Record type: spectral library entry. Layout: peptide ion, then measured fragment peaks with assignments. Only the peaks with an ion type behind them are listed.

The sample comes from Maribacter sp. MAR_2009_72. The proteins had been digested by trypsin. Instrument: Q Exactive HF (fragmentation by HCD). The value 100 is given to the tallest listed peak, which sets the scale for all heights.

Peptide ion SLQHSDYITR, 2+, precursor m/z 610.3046
86.097 21 immonium L/I
101.071 61 immonium Q
110.071 65 immonium H
136.075 37 immonium Y
173.128 95 a2
175.118 25 y1
201.122 42 b2
446.216 71 y7 2+
464.211 47 b8-NH3 2+
501.239 41 y8-H2O 2+
501.738 58 y8-NH3 2+
552.312 53 y4
667.335 15 y5
754.373 83 y6
891.430 100 y7
Confidence: 0.99

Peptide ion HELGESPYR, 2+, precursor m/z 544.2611
86.097 4 immonium L/I
110.071 100 immonium H
136.075 3 immonium Y
158.093 4 y1-NH3
175.119 12 y1
239.113 33 a2
249.098 21 b2-H2O
267.108 64 b2
362.181 24 b3-H2O
418.206 6 y3-NH3
435.233 5 y3
522.265 20 y4
535.255 4 precursor-H2O 2+
566.255 3 b5
635.274 2 b6-H2O
651.306 4 y5
708.328 28 y6
821.412 77 y7
932.442 3 y8-H2O
950.454 33 y8
Confidence: 0.99

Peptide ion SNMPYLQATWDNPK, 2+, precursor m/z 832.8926
129.102 20 y1-H2O
136.076 19 immonium Y
147.113 9 y1
185.056 9 b2-NH3
202.082 100 b2
233.128 25 int(PY-CO)
244.165 19 y2
261.124 33 int(PY)
333.121 10 b3
358.207 15 y3
374.208 11 int(PYL)
473.236 9 y4
502.264 13 int(PYLQ)
573.302 8 int(PYLQA)
659.316 18 y5
666.828 23 y11 2+
760.359 25 y6
942.427 17 y8-NH3
959.451 34 y8
1072.541 37 y9
1235.594 16 y10
1332.665 59 y11
Confidence: 0.99